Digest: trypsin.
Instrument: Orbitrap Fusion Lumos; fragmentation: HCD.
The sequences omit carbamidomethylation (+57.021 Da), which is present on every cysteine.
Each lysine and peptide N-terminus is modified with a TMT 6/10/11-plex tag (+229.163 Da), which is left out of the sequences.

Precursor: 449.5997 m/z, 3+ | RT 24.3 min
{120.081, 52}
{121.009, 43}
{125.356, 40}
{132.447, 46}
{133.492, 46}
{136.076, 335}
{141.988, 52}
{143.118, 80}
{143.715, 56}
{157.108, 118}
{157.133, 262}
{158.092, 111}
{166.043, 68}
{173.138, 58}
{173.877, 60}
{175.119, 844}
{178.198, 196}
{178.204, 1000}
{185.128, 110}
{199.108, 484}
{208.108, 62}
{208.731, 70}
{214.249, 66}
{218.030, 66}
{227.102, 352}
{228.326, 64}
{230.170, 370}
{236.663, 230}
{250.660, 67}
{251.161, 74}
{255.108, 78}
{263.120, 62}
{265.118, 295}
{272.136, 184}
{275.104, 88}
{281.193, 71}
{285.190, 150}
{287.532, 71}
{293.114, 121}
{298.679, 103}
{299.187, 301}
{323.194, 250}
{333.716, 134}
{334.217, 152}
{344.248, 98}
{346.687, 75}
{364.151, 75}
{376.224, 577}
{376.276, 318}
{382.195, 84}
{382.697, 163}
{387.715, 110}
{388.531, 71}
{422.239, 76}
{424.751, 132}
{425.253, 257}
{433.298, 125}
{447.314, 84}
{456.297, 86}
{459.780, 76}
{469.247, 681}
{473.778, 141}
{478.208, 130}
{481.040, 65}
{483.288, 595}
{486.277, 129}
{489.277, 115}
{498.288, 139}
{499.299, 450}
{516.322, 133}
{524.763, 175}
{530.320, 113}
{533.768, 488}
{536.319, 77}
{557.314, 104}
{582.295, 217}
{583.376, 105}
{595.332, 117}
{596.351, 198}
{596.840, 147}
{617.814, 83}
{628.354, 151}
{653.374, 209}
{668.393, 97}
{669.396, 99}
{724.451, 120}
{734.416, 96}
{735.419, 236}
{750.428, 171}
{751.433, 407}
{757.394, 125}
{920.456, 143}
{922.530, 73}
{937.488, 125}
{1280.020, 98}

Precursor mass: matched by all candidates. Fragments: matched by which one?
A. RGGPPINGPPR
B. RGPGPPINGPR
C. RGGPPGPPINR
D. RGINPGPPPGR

Answer: C (RGGPPGPPINR). Count the b and y ions that match: 5 for A, 4 for B, 10 for C and 1 for D.

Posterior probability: 0.99
Fragment annotation: 157.108 y(1)-H2O, 158.092 y(1)-NH3, 175.119 y(1), 230.170 whole tag, 250.660 b(3)++, 272.136 y(2)-NH3, 298.679 y(5)++, 299.187 b(4)++, 376.224 b(6)++, 422.239 int. PPIN, 424.751 b(7)++, 483.288 b(3)-NH3, 499.299 y(4), 596.351 y(5), 653.374 y(6), 734.416 b(6)-NH3, 750.428 y(7)